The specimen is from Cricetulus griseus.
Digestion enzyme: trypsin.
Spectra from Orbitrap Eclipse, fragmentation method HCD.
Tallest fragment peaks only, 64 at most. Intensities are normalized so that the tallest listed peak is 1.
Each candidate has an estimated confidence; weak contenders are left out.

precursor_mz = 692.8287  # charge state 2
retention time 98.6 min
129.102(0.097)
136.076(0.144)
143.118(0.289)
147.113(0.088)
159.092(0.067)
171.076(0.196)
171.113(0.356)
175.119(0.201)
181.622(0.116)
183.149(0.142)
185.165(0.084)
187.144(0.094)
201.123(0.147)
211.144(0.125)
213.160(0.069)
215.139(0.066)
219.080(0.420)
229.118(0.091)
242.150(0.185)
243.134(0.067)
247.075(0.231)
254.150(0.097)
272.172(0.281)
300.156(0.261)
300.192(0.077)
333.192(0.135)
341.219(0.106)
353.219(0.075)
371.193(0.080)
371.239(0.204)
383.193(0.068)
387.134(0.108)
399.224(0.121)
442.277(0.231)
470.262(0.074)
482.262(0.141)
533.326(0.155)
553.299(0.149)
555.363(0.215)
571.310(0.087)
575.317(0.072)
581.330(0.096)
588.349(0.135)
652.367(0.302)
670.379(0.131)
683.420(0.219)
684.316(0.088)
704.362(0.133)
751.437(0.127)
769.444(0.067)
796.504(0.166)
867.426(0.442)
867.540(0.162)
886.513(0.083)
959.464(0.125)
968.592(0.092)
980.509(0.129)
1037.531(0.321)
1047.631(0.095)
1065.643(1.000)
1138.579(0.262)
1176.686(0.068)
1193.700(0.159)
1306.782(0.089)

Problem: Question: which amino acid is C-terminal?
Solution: Lysine [K].

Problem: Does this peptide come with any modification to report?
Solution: The answer is no.

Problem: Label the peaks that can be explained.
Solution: 129.10 y1-H2O; 136.08 immonium Y; 147.11 y1; 159.09 immonium W; 219.08 a2; 247.08 b2; 333.19 y2; 387.13 b4-H2O; 575.32 y4; 684.32 prec-NH3(2+); 704.36 y5; 867.43 y6; 980.51 y7; 1037.53 y8; 1138.58 y9

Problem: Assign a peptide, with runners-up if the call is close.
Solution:
#1 DMTGLYEEIWK	0.99
Another precursor seems to contribute: AVEVATVVIQPTALQLAVPR (3+, m/z 692.41): 171.11 b2; 175.12 y1; 272.17 y2; 300.16 b3; 371.24 y3; 399.22 b4; 442.28 y4; 470.26 b5; 555.36 y5; 571.31 b6; 670.38 b7; 683.42 y6; 769.44 b8; 796.50 y7; 867.54 y8; 968.59 y9; 1065.64 y10; 1193.70 y11; 1306.78 y12